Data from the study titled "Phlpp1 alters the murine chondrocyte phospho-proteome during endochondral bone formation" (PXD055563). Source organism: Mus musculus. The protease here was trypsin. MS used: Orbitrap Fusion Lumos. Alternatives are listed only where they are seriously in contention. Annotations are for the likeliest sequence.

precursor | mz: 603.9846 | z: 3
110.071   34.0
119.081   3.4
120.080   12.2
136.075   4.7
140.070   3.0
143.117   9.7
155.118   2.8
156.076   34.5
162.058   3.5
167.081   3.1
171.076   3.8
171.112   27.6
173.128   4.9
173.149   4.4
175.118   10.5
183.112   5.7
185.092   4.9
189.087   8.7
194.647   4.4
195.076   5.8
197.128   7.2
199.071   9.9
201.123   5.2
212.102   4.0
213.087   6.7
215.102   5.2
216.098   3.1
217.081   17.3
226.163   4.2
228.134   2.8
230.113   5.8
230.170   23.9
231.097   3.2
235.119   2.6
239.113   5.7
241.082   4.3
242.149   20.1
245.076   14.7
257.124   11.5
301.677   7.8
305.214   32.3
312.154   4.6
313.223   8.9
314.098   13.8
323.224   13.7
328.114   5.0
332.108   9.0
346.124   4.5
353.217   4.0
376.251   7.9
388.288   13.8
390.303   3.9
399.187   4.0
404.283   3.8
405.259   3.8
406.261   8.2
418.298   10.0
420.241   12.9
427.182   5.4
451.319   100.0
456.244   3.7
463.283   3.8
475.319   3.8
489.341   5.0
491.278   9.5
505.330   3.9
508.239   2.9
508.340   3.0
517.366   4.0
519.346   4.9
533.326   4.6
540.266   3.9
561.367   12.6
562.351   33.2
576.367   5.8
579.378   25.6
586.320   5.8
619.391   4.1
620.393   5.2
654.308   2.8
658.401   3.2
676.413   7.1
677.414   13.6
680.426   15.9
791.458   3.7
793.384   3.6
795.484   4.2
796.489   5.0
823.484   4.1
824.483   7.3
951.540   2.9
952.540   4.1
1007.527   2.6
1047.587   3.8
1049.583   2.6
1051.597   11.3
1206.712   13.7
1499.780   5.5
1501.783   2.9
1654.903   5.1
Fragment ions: 451.319 [y1 +K[TMTpro]] | 226.163 [y1²⁺] | 579.378 [y2 +Q] | 680.426 [y3 +T] | 171.112 [b2 +LG] | 242.149 [b3 +A] | 456.244 [b5 +VD] | 561.367 [y2-H2O] | 562.351 [y2-NH3] | 791.458 [y4-H2O] | 1007.527 [y6-H2O] | 654.308 [b7-H2O] | 143.117 [a2] | 228.134 [internal GAV] | 314.098 [internal DES-H2O] | 328.114 [internal SEE-H2O] | 332.108 [internal DES] | 346.124 [internal SEE] | 305.214 [whole tag]
Interpretation: LGAVDESLSEETQK[TMTpro]
Confidence: fairly confident, 85%
Monoisotopic mass: 1808.9328 Da; Matched intensity: 37%; Bonds covered: 6 of 13; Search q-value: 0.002; From protein: ERO1-like protein alpha (Ero1a, Q8R180); Protein positions: 136-149; Protein's organism: Mus musculus; Neutral mass: 1808.932 Da; Order not fixed by the main ion series: L1-G2, V4-D5, E6-E11